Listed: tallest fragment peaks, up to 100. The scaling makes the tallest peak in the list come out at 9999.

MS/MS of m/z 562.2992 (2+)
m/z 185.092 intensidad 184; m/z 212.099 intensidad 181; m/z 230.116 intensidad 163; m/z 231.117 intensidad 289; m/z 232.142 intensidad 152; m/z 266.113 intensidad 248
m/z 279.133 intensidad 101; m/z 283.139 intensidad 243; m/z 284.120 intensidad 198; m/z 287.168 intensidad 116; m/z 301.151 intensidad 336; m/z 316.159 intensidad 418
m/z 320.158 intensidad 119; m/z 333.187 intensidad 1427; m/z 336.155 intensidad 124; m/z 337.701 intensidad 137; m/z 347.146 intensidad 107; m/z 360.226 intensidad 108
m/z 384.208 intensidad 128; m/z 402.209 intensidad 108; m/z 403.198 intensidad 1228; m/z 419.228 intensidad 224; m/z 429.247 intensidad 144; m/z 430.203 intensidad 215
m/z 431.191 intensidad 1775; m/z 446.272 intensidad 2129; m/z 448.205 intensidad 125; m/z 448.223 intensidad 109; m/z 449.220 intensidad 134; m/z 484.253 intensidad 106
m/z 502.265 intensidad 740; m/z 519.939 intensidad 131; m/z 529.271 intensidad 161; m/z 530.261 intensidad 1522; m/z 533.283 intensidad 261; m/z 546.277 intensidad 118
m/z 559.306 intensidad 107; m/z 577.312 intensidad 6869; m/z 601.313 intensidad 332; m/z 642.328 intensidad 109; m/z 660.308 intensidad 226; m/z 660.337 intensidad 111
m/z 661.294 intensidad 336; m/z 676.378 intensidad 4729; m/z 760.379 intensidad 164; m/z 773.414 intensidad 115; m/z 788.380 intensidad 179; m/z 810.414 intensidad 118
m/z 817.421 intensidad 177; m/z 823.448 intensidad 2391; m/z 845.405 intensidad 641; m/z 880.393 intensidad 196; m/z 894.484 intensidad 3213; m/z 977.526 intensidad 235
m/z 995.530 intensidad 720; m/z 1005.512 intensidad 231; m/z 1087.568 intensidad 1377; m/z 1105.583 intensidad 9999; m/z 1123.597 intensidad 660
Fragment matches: 232.14 [y2 +GR]; 333.19 [y3 +T]; 446.27 [y4 +L]; 577.31 [y5 +M]; 676.38 [y6 +V]; 823.45 [y7 +F]; 894.48 [y8 +A]; 995.53 [y9 +T]; 230.12 [b2 +QT]; 301.15 [b3 +A]; 448.22 [b4 +F]; 316.16 [y3-NH3]; 429.25 [y4-NH3]; 559.31 [y5-H2O]; 977.53 [y9-H2O]; 212.10 [b2-H2O]; 283.14 [b3-H2O]; 284.12 [b3-NH3]; 430.20 [b4-H2O]; 431.19 [b4-NH3]; 529.27 [b5-H2O]; 530.26 [b5-NH3]; 660.31 [b6-H2O]; 661.29 [b6-NH3]; 1123.60 [precursor]; 231.12 [int(VM)]; 320.16 [int(TAF)]; 403.20 [int(MLTG)]; 419.23 [int(TAFV)]; 449.22 [int(AFVM)]
Shortlist:
1) QTAFVMLTGR, confident
PTMs: none
Molecular formula: C49H82N14O14S
Calculated mass: 1122.5856 Da
Mass error: -1.5 ppm
Cleavages seen: 8 of 9
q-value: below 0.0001
Protein's organism: Caulobacter vibrioides
Residues whose order the peaks leave open: G9-R10

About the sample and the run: Sampled organism(s): Caulobacter vibrioides NA1000. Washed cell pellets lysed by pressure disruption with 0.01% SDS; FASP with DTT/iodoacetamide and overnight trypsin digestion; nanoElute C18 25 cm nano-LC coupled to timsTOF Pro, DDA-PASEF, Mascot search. Recorded for this sample: strain: NA1000; material: whole cells. The proteins had been digested by trypsin. Data were collected on timsTOF Pro.